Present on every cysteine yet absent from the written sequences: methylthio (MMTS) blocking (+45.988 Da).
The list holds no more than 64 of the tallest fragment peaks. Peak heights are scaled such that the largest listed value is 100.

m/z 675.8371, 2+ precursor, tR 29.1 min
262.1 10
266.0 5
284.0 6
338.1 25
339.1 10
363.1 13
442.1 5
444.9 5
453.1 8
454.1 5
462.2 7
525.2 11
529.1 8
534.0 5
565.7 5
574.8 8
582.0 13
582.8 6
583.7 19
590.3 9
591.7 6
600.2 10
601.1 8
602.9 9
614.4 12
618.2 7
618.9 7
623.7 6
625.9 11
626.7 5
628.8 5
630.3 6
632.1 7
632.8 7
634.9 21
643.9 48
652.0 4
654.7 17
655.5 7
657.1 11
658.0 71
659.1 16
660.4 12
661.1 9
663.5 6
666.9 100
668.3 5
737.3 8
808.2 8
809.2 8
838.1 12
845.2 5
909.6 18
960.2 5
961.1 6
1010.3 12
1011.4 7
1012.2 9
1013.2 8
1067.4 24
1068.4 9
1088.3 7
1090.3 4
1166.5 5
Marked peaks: y2 +SR at 262.1, y3 +T at 363.1, y4 +V at 462.2, y5 +Q at 590.3, y6 +M[Oxidation] at 737.3, y7 +A at 808.2, y8 +T at 909.6, y9 +T at 1010.3, y10 +G at 1067.4, y11 +V at 1166.5, y11++ at 583.7, b3 +SPV at 284.0, b5 +GT at 442.1, b7 +TA at 614.4, y11-H2O++ at 574.8, b3-H2O at 266.0, b6-H2O at 525.2, p-H2O++ at 666.9, y9 iso1 at 1011.4, y10 iso1 at 1068.4
Top hit: SPVGTTAM[Oxidation]QVTSR
Reliability: 99%
PTMs: oxidation on M8 | Chemical formula: C54H95N17O21S | Theoretical neutral mass: 1349.6609 Da | Precursor mass error: -0.9 ppm | Backbone bonds with an ion: 10 of 12 | Protein match: Very-long-chain (3R)-3-hydroxyacyl-CoA dehydratase hpo-8 (hpo-8, O17040) | Species: Caenorhabditis elegans | Precursor neutral mass: 1349.660 Da

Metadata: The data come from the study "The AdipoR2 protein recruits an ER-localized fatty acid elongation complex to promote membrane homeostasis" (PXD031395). Species in the dataset: Caenorhabditis elegans and Homo sapiens. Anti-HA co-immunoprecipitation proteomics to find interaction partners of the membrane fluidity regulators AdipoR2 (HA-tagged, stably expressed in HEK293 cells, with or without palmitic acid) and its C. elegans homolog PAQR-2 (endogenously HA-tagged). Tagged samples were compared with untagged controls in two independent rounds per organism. Anti-HA immunoprecipitation, glycine elution; FASP (worms) or S-Trap (HEK293) trypsin digestion, C18 desalting; nanoLC C18 reversed-phase, data-dependent acquisition on Q Exactive HF (HCD) or Orbitrap Fusion (CID, ion trap); Proteome Discoverer/Mascot search. The sample: material: whole worms; genotype: HA::PAQR-2 (endogenous tag); extract: anti-HA immunoprecipitate; method: Orbitrap Fusion, CID ion trap. The digest was prepared with trypsin. Fragmented using CID. The fragment scans are low resolution (about ±0.5 m/z).